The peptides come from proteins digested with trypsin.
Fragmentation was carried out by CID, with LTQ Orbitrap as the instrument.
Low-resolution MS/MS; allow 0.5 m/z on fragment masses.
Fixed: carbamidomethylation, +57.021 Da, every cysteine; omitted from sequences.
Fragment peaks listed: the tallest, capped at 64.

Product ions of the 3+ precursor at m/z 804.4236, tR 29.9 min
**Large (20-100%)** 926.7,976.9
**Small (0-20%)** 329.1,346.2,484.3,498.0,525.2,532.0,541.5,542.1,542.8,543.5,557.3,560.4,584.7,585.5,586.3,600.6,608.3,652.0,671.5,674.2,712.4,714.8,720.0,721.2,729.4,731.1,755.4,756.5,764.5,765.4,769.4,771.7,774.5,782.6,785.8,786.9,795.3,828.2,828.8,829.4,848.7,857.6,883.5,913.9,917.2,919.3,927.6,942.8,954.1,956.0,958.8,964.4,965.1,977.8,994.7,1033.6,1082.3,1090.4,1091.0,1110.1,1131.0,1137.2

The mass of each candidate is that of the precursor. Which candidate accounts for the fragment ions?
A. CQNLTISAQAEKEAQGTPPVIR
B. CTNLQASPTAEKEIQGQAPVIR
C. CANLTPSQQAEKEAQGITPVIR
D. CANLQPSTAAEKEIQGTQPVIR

C

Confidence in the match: near certain, 99%
Labelled peaks: 346.2 [b3+], 484.3 [y4+], 585.5 [y5+], 729.4 [b13++], 755.4 [y7+], 883.5 [y8+], 913.9 [b17++], 926.7 [y17++], 976.9 [y18++], 1033.6 [y19++], 1091.0 [y20++]